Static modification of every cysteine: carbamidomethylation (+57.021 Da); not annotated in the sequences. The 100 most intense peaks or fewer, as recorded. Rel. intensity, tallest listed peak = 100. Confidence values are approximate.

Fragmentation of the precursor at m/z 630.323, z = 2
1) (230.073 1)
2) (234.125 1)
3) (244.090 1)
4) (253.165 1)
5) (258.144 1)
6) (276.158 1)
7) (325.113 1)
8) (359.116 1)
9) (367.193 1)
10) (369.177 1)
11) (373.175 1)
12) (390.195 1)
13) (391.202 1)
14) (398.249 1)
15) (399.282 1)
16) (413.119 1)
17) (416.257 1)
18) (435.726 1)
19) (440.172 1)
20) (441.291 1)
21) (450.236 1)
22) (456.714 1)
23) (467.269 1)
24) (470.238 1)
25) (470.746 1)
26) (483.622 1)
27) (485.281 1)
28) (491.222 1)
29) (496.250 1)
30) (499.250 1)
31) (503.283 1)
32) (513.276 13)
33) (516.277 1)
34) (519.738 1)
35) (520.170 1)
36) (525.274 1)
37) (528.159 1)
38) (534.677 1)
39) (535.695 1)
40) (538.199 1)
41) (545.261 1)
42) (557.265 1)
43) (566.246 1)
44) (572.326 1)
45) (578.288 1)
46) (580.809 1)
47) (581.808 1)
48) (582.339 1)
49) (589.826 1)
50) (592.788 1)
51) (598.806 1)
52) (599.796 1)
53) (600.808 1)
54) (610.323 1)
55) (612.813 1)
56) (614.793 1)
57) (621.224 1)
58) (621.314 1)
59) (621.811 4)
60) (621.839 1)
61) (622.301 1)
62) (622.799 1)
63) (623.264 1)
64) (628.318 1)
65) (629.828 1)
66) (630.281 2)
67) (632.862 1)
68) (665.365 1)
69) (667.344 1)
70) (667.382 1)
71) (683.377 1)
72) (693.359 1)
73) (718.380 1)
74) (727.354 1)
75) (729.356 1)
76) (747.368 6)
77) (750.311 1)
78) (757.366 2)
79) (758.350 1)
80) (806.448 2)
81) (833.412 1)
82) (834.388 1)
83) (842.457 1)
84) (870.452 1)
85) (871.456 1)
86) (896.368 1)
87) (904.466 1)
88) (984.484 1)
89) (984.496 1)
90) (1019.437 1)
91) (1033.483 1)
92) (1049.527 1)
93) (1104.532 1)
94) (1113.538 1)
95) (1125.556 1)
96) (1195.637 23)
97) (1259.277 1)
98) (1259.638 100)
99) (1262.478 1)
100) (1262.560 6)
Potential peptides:
1. RLQDPM[+15.9949]LNEK, 0.90
Molecular formula: C52H90N16O18S
Calculated monoisotopic mass: 1258.6340 Da
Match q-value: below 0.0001
Source protein: Outer membrane chaperone Skp (OmpH) (Amuc_0405, B2UND1)
Position in protein: 79-88
Protein's organism: Akkermansia muciniphila
Order not shown by the fragments: R1-Q3
Assignments:
- 253.165: b2-NH3
- 258.144: y2-H2O
- 276.158: y2
- 373.175: y3-NH3
- 390.195: y3
- 398.249: b3
- 435.726: b7²⁺
- 485.281: a4
- 496.250: b4-NH3
- 503.283: y4
- 513.276: b4
- 557.265: b9²⁺
- 610.323: b5
- 621.314: parent-H2O²⁺
- 621.811: parent-NH3²⁺
- 729.356: y6-H2O
- 747.368: y6
- 757.366: b6
- 806.448: b7-CH4SO
- 842.457: a7
- 870.452: b7
- 871.456: b7 13C
- 984.484: b8
- 1049.527: b9-CH4SO
- 1113.538: b9
- 1259.638: parent

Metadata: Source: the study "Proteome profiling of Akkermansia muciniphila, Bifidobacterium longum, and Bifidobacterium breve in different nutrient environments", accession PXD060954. Derived from Akkermansia muciniphila ATCC BAA-835. Sample conditions: strain: ATCC BAA-835; treatment: monoculture; medium: BHI base medium; material: cell pellet; time: 24 h. Digestion of the proteins employed trypsin. Instrument used: timsTOF Pro.